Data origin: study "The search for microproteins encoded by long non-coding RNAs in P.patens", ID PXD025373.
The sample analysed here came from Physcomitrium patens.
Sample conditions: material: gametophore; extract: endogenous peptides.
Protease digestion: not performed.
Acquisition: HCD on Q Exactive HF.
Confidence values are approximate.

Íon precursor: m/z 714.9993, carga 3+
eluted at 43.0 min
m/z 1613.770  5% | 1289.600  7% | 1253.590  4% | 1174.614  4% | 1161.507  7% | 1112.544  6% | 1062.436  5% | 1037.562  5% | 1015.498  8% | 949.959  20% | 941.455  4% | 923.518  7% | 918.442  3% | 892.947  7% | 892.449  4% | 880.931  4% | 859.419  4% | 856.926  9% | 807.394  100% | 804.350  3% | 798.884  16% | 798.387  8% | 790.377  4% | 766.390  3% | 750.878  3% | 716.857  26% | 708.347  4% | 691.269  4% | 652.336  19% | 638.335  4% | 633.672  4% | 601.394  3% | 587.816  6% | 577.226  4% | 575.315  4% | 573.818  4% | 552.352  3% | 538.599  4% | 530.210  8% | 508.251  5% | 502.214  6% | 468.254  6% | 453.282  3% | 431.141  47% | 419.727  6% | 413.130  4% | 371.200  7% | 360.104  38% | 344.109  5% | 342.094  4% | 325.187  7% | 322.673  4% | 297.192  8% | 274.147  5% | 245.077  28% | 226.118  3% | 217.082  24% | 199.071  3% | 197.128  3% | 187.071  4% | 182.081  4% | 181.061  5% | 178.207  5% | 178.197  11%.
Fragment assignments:
182.081: y1+
577.226: y4+
691.269: y5+
804.350: y6+
1062.436: y8+
1161.507: y9+
1289.600: y10+
1613.770: y14+
807.394: y14++
856.926: y15++
892.449: y16++
949.959: y17++
245.077: b2+
360.104: b3+
431.141: b4+
530.210: b5+
798.387: y14-H2O++
798.884: y14-NH3++
941.455: y17-NH3++
342.094: b3-H2O+
413.130: b4-H2O+
217.082: a2+
502.214: a5+
187.071: internal DA
197.128: internal VP
226.118: internal PAG
325.187: internal VPAG
453.282: internal PAGVK
552.352: internal PAGVKV
892.947: y16++ 13C
Sequences that fit:
1) DEDAVPAGVKVEEINHEEY | 99%
Modifications: none
Error: +0.4 ppm
Share of listed intensity explained: 66%
Protein: Plastocyanin (LOC112274486, A9RT82)
Residues: 112-130
Protein's organism: Physcomitrium patens